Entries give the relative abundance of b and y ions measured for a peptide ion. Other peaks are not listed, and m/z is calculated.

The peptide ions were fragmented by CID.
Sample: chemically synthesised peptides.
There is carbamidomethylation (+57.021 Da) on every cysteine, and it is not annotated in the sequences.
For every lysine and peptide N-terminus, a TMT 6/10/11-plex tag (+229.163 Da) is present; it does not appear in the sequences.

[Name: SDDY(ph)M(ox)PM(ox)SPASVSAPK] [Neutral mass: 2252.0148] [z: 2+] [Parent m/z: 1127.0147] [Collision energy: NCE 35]
MZ|norm. int. (%)|Ion
317.202|1|b1
376.276|9|y1
432.229|20|b2
473.328|100|y2
544.366|14|y3
547.256|33|b3
631.398|44|y4
730.466|15|y5
790.286|11|b4
817.498|22|y6
888.535|3|y7
937.321|31|b5
968.917|1|y15(2+)
985.588|49|y8
1034.374|1|b6
1072.620|26|y9
1181.409|10|b7
1219.655|1|y10
1268.441|6|b8
1316.708|31|y11
1365.494|2|b9
1436.531|13|b10
1463.744|4|y12
1523.563|2|b11
1622.632|5|b12
1706.773|15|y13
1709.664|2|b13
1780.701|14|b14
1821.800|10|y14

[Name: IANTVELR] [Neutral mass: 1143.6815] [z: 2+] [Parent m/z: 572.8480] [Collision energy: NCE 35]
MZ|norm. int. (%)|Ion
175.119|9|y1
288.203|68|y2
343.254|10|b1
414.291|6|b2
417.246|1|y3
516.314|2|y4
528.334|6|b3
617.362|2|y5
629.382|13|b4
728.450|19|b5
731.405|6|y6
802.442|27|y7
857.493|100|b6
970.577|14|b7

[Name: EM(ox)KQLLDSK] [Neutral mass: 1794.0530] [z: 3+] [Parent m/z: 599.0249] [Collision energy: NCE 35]
MZ|norm. int. (%)|Ion
496.286|3|b4(2+)
552.828|3|b5(2+)
578.335|100|y3
609.370|6|b6(2+)
645.413|2|y7(2+)
666.883|15|b7(2+)
691.419|5|y4
718.931|3|y8(2+)
804.503|2|y5

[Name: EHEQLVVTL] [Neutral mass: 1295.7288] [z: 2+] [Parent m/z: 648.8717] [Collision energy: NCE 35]
MZ|norm. int. (%)|Ion
233.150|3|y2
332.218|3|y3
377.190|7|b4(2+)
431.286|1|y4
433.732|26|b5(2+)
469.769|18|y8(2+)
483.266|98|b6(2+)
496.272|1|b2
532.801|100|b7(2+)
583.324|33|b8(2+)
625.314|2|b3
753.373|2|b4
866.457|5|b5
965.525|17|b6
1064.594|7|b7

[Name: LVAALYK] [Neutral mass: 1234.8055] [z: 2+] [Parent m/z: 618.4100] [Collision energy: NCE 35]
MZ|norm. int. (%)|Ion
343.254|61|b1
376.276|54|y1
442.323|59|b2
447.287|2|y6(2+)
513.360|56|b3
539.339|70|y2
584.397|66|b4
652.423|42|y3
697.481|48|b5
723.460|65|y4
794.497|100|y5
860.544|31|b6
893.566|84|y6

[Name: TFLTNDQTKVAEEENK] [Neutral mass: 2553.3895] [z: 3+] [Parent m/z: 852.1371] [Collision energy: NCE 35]
MZ|norm. int. (%)|Ion
331.218|12|b1
376.276|12|y1
478.286|20|b2
490.319|26|y2
591.370|25|b3
619.361|26|y3
692.418|12|b4
702.909|23|y8(2+)
754.430|85|b9(2+)
803.964|39|b10(2+)
806.461|10|b5
839.482|9|b11(2+)
874.975|10|y11(2+)
877.446|29|y5
921.488|100|b6
931.997|17|y12(2+)
948.484|58|y6
968.525|22|b13(2+)
982.520|25|y13(2+)
1033.046|25|b14(2+)
1039.062|20|y14(2+)
1047.552|28|y7
1049.547|9|b7
1090.068|30|b15(2+)
1112.597|25|y15(2+)
1150.594|7|b8
1404.810|4|y8
1505.858|1|y9
1507.852|1|b9
1606.921|3|b10
1633.916|1|y10
1807.000|3|b12

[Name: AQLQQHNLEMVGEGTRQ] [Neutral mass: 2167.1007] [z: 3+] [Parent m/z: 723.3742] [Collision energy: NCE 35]
MZ|norm. int. (%)|Ion
301.207|2|b1
303.178|2|y2
404.225|3|y3
429.266|7|b2
461.247|18|y4
468.267|18|b6(2+)
503.735|2|y9(2+)
525.288|92|b7(2+)
542.350|8|b3
560.277|1|y10(2+)
581.830|52|b8(2+)
590.289|9|y5
646.351|100|b9(2+)
647.311|60|y6
670.409|21|b4
685.828|19|y12(2+)
711.872|51|b10(2+)
746.379|27|y7
749.857|2|y13(2+)
761.406|37|b11(2+)
789.917|13|b12(2+)
798.467|32|b5
854.438|23|b13(2+)
870.428|2|y15(2+)
877.420|36|y8
882.949|2|b14(2+)
933.472|2|b15(2+)
934.458|2|y16(2+)
935.526|8|b6
1006.462|41|y9
1011.523|8|b16(2+)
1119.546|22|y10
1233.589|14|y11
1370.648|2|y12

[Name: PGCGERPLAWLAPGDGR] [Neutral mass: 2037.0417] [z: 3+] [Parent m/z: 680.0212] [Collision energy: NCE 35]
MZ|norm. int. (%)|Ion
232.140|14|y2
443.724|5|b6(2+)
501.242|4|y5
528.285|1|y10(2+)
544.275|2|b3
548.792|2|b8(2+)
572.279|4|y6
584.311|4|b9(2+)
601.297|1|b4
654.862|3|y12(2+)
685.363|1|y7
719.383|3|y13(2+)
730.339|3|b5
733.892|11|b11(2+)
747.894|3|y14(2+)
769.411|21|b12(2+)
817.937|2|b13(2+)
846.448|1|b14(2+)
871.442|2|y8
886.440|2|b6
903.962|100|b15(2+)
932.472|4|b16(2+)
942.479|10|y9
1152.616|3|y11

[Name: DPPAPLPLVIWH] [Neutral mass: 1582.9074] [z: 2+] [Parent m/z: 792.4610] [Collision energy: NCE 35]
MZ|norm. int. (%)|Ion
342.156|30|y2
345.197|50|b1
382.726|1|y6(2+)
442.250|4|b2
455.240|13|y3
487.795|3|y8(2+)
523.313|2|y9(2+)
554.309|9|y4
571.840|7|y10(2+)
610.340|32|b4
620.366|15|y11(2+)
667.393|4|y5
707.393|8|b5
764.445|59|y6
820.477|71|b6
877.529|2|y7
974.582|9|y8
1030.613|22|b8
1045.619|2|y9
1129.682|48|b9
1142.672|5|y10
1239.725|75|y11
1242.766|100|b10
1428.845|58|b11

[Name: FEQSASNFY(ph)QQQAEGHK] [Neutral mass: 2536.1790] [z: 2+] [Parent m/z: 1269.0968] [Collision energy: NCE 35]
MZ|norm. int. (%)|Ion
376.276|67|y1
377.239|21|b1
506.281|88|b2
513.335|26|y2
570.356|58|y3
577.809|19|y8(2+)
634.340|79|b3
699.399|47|y4
721.372|40|b4
770.436|67|y5
772.858|4|y10(2+)
792.409|47|b5
873.396|26|y12(2+)
879.441|43|b6
898.494|42|y6
952.430|25|y14(2+)
993.484|100|b7
1016.460|18|y15(2+)
1026.553|48|y7
1080.981|48|y16(2+)
1140.552|94|b8
1154.612|83|y8
1383.582|41|b9
1397.641|49|y9
1511.641|12|b10
1544.710|53|y10
1639.699|31|b11
1658.753|27|y11
1745.785|21|y12
1767.758|29|b12
1816.822|12|y13
1838.795|34|b13
1903.854|9|y14
1967.837|42|b14

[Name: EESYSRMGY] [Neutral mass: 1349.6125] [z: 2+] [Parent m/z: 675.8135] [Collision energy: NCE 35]
MZ|norm. int. (%)|Ion
239.103|12|y2
359.213|33|b1
370.143|8|y3
488.255|52|b2
491.246|100|b6(2+)
526.244|7|y4
556.766|22|b7(2+)
575.287|27|b3
585.277|51|b8(2+)
613.276|11|y5
738.351|48|b4
776.340|14|y6
825.383|32|b5
863.372|82|y7
981.484|3|b6
992.414|54|y8

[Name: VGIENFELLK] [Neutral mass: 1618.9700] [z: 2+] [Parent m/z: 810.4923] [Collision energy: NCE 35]
MZ|norm. int. (%)|Ion
329.239|38|b1
376.276|77|y1
386.260|43|b2
489.360|46|y2
499.344|41|b3
561.324|10|y7(2+)
602.444|71|y3
628.387|76|b4
646.377|3|y9(2+)
731.486|62|y4
742.430|41|b5
878.555|34|y5
889.498|35|b6
992.598|83|y6
1018.541|88|b7
1121.640|77|y7
1131.625|77|b8
1234.724|18|y8
1244.709|77|b9
1291.746|100|y9